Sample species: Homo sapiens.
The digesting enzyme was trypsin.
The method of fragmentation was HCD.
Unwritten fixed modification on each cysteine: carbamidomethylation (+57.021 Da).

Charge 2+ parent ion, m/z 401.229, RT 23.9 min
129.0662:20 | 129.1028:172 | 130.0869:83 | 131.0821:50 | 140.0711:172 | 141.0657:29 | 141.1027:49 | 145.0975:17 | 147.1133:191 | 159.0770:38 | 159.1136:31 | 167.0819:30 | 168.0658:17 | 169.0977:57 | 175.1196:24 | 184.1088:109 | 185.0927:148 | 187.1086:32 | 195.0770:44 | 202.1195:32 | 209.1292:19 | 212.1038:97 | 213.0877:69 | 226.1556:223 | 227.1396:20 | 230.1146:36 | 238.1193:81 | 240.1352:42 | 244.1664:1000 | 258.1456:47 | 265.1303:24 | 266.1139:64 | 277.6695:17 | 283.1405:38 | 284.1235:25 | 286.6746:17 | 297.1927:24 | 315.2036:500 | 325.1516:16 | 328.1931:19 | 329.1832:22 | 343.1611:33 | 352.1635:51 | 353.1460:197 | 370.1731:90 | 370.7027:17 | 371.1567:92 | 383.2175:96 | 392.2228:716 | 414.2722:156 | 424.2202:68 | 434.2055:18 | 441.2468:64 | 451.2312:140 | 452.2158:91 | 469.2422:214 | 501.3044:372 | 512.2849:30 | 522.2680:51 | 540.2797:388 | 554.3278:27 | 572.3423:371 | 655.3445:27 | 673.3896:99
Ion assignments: 129.10 is y1-H2O, 130.09 is y1-NH3, 131.08 is int(AS-CO), 141.07 is int(AS-H2O), 141.10 is int(AP-CO), 147.11 is y1, 159.08 is int(AS), 159.11 is int(SV-CO), 169.10 is int(AP), 187.11 is int(SV), 202.12 is a2, 212.10 is b2-H2O, 213.09 is b2-NH3, 226.16 is y2-H2O, 227.14 is y2-NH3, 230.11 is b2, 240.14 is int(ASV-H2O), 244.17 is y2, 258.15 is int(ASV), 277.67 is y6-H2O²⁺, 283.14 is b3-H2O, 284.12 is b3-NH3, 286.67 is y6²⁺, 297.19 is y3-H2O, 315.20 is y3, 328.19 is y7-H2O²⁺, 329.18 is int(ASVA), 370.17 is b4-H2O, 371.16 is b4-NH3, 392.22 is prec-H2O²⁺, 414.27 is y4, 469.24 is b5-H2O, 501.30 is y5, 540.28 is b6-H2O, 554.33 is y6-H2O, 572.34 is y6, 655.34 is b7, 673.39 is y7
Hits: {"QTASVAPK": "99%"}
Chemical formula: C34H60N10O12; Monoisotopic mass: 800.4392 Da; Intensity explained: 77%; From protein: Sodium/iodide cotransporter (SLC5A5, Q92911); Organism: Homo sapiens; Measured neutral mass: 800.443 Da